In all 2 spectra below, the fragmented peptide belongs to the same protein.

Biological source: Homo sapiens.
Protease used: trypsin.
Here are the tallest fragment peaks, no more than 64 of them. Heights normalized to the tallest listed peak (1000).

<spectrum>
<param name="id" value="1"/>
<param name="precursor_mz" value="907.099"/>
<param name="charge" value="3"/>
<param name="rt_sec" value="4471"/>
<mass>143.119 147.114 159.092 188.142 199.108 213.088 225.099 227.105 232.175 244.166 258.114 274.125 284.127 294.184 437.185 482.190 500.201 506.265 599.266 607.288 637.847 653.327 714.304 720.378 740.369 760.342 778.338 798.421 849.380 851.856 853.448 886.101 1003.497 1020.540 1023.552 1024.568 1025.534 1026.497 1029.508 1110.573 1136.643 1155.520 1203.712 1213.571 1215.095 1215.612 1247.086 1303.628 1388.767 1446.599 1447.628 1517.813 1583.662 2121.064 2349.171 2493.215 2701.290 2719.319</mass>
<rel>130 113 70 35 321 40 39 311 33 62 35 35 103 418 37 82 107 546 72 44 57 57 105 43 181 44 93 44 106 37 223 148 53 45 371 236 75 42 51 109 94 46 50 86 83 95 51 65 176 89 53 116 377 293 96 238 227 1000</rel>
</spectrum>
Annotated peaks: 147.114 (y1+ +K), 294.184 (y2+ +F), 506.265 (y4+ +PD), 653.327 (y5+ +F), 740.369 (y6+ +S), 853.448 (y7+ +I), 1023.552 (y9+ +GI), 1136.643 (y10+ +I), 1003.497 (y17++), 2121.064 (y18+ +D), 1110.573 (y19++ +V), 2349.171 (y20+ +E), 2493.215 (y22+ +GS), 1247.086 (y22++), 227.105 (b2+ +PE), 284.127 (b3+ +G), 500.201 (b5+ +SE), 599.266 (b6+ +V), 714.304 (b7+ +D), 1446.599 (b13+), 1583.662 (b14+ +H), 1213.571 (b22++), 482.190 (b5-H2O+), 199.108 (a2+), 213.088 (internal PD)
What it could be: {"PEGSEVDM(+15.99)VEEIDHIGIISFPDFK": 0.90, "PEGSEVDMVEEIDH(+15.99)IGIISFPDFK": 0.05}
The fragments leave the site open.

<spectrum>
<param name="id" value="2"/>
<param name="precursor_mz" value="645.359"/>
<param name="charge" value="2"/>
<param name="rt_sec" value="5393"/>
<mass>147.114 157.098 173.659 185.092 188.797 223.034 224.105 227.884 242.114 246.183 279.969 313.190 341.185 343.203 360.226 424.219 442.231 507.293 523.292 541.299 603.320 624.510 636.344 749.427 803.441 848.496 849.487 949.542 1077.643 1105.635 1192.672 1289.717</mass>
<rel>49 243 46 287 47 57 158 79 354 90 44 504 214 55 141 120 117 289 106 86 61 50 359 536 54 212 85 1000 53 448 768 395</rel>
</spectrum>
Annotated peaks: 147.114 (y1+ +K), 246.183 (y2+ +V), 360.226 (y3+ +N), 507.293 (y4+ +F), 636.344 (y5+ +E), 749.427 (y6+ +L), 848.496 (y7+ +V), 949.542 (y8+ +T), 1105.635 (y10+ +GV), 1192.672 (y11+ +S), 185.092 (b2+ +PS), 242.114 (b3+ +G), 341.185 (b4+ +V), 442.231 (b5+ +T), 541.299 (b6+ +V), 343.203 (y3-NH3+), 224.105 (b3-H2O+), 424.219 (b5-H2O+), 523.292 (b6-H2O+), 157.098 (a2+), 313.190 (a4+), 1289.717 (parent+)
What it could be: {"PSGVTVLEFNVK": 0.99}

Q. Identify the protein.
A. Complement C5 (C5, P01031).